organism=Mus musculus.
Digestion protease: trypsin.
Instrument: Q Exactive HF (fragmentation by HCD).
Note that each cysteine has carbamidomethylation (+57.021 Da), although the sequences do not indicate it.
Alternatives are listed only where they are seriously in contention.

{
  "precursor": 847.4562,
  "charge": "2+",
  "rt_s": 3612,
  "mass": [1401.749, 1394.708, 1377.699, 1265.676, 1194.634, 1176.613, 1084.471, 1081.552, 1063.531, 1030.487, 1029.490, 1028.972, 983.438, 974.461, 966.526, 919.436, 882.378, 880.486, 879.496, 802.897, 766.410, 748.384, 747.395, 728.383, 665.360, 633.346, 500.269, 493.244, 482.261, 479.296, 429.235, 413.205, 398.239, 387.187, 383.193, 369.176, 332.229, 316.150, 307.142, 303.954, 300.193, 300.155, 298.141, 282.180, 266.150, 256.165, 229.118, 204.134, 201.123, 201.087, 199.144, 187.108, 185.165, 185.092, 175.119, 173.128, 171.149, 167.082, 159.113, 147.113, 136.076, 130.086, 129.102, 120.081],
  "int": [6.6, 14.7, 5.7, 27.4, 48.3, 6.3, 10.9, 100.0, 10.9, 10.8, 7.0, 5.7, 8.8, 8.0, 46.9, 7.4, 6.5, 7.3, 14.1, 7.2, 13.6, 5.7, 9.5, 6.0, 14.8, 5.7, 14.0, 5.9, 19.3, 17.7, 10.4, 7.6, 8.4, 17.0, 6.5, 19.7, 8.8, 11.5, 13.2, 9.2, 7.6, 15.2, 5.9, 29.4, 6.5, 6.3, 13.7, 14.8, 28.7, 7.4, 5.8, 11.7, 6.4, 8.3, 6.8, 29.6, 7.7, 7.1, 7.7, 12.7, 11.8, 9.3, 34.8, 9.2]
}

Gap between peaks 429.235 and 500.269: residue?
Gap 71.034: alanine (A), residue mass 71.037.

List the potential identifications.
LSVEALN[+0.9840]SLTGEFKGK, probability 99%

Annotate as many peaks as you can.
147.113 is y1, 204.134 is y2, 332.229 is y3, 479.296 is y4, 665.360 is y6, 766.410 is y7, 879.496 is y8, 966.526 is y9, 1081.552 is y10, 1194.634 is y11, 1265.676 is y12, 633.346 is y12++, 1394.708 is y13, 747.395 is y14++, 201.123 is b2, 300.193 is b3, 429.235 is b4, 500.269 is b5, 728.383 is b7, 129.102 is y1-H2O, 130.086 is y1-NH3, 187.108 is y2-NH3, 1063.531 is y10-H2O, 1176.613 is y11-H2O, 1377.699 is y13-NH3, 282.180 is b3-H2O, 482.261 is b5-H2O, 173.128 is a2, 201.087 is int. EA, 229.118 is int. VE, 298.141 is int. SVE-H2O, 300.155 is int. VEA, 316.150 is int. SVE, 387.187 is int. SVEA, 120.081 is imm F

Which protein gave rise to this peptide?
Creatine kinase M-type (Ckm, P07310), residues 157 to 172.